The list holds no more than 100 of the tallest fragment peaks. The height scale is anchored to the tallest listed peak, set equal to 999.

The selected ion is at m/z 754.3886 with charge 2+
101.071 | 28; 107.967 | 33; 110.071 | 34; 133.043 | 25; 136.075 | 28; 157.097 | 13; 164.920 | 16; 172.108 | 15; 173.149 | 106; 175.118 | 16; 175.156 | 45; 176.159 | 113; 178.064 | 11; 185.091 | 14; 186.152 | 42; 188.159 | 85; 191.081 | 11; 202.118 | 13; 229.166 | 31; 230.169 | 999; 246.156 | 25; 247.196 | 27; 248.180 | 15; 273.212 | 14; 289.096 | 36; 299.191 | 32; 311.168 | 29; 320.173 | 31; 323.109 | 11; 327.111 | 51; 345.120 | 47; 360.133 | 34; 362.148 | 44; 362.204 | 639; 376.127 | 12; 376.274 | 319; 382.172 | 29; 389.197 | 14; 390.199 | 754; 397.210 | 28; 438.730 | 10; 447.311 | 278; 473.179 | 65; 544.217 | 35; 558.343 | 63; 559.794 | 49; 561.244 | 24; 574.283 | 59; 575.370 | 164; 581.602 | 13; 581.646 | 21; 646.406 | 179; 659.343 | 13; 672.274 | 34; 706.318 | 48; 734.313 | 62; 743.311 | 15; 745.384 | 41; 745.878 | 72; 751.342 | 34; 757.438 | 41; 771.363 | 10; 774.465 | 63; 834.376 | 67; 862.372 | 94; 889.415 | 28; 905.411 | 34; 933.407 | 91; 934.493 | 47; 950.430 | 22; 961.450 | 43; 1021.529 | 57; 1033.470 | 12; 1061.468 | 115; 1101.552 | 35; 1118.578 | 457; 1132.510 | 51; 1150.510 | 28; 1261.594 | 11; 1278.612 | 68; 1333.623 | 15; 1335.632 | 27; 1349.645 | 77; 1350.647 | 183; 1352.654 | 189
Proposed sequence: [TMT6plex]-C[Carbamidomethyl]PSC[Carbamidomethyl]QAQAK[TMT6plex], probability 0.99
Formula: C56[13C]8H108N16[15N]2O19S2 | Share of listed intensity explained: 75% | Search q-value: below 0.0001 | Protein: Protein PML (Pml, Q60953) | Residues: 62-70 | Residues whose order the peaks leave open: none
Fragment assignments:
101.071 immonium Q
133.043 immonium C(cam)
157.097 int PS-CO
185.091 int PS
230.169 cleaved tag
289.096 int C[Carbamidomethyl]Q
327.111 int PSC[Carbamidomethyl]-H2O
345.120 int PSC[Carbamidomethyl]
360.133 int C[Carbamidomethyl]QA
362.204 a1
376.127 int SC[Carbamidomethyl]Q
376.274 y1
390.199 b1
447.311 y2
473.179 int PSC[Carbamidomethyl]Q
544.217 int PSC[Carbamidomethyl]QA
558.343 y3-NH3
559.794 y8(2+)
574.283 b3
575.370 y3
646.406 y4
672.274 int PSC[Carbamidomethyl]QAQ
706.318 a4
734.313 b4
745.384 precursor-H2O(2+)
745.878 precursor-NH3(2+)
757.438 y5-NH3
774.465 y5
834.376 a5
862.372 b5
905.411 a6
933.407 b6
934.493 y6
1021.529 y7
1033.470 a7
1061.468 b7
1101.552 y8-NH3
1118.578 y8
1132.510 b8

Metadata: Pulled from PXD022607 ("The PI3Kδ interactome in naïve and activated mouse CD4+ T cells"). The sample was obtained from Mus musculus. The sample: material: CD4+ T cell blasts; extract: streptavidin affinity purification; mixed: p110δ-AviTag vs control pull-down, unstimulated vs TCR-stimulated. Digested with trypsin. The fragmentation method was HCD, and the measurements were made on Q Exactive Plus.